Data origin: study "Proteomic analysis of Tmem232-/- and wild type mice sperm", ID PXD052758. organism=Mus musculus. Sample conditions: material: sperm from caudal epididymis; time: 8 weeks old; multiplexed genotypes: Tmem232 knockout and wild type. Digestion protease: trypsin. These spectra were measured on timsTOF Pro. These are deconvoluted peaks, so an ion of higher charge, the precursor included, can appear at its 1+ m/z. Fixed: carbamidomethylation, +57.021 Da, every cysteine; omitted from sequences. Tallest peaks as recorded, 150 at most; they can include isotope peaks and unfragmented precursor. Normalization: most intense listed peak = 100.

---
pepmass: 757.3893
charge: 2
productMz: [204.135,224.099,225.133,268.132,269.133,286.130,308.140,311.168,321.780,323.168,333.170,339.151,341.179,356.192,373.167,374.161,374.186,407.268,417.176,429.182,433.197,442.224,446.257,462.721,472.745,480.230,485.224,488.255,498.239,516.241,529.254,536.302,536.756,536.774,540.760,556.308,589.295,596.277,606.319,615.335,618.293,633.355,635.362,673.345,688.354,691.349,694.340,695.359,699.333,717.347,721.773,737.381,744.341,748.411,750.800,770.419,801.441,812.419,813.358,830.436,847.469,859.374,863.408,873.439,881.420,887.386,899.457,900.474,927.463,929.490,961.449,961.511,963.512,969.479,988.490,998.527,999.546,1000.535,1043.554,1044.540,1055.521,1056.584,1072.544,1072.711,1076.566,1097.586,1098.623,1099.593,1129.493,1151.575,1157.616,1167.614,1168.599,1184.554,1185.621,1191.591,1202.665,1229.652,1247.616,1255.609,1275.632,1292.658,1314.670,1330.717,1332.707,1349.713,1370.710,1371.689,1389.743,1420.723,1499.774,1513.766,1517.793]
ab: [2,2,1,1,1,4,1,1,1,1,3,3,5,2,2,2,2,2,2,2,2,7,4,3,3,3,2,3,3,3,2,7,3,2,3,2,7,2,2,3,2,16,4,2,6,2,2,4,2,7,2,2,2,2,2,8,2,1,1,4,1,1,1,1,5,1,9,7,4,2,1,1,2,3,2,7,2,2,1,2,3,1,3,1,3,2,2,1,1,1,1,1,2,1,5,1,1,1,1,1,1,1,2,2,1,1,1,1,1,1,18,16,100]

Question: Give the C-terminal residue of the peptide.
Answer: That is lysine (K).

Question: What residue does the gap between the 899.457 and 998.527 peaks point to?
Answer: For a gap of 99.070, the match is valine (V), with residue mass 99.068.

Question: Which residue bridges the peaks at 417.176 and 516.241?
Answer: It works out to 99.065, which fits valine (V) (residue mass 99.068).

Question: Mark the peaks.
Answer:
407.268 y3
536.302 y4
633.355 y5
770.419 y6
899.457 y7
998.527 y8
1097.586 y9
417.176 b4
516.241 b5
744.341 b7
881.420 b8
615.335 y5-18
606.319 y10-17(2+)
268.132 b3-18
498.239 b5-18
863.408 b8-18
1513.766 precursor

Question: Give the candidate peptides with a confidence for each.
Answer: PSTMVVEHPEFLK (confidence 0.99)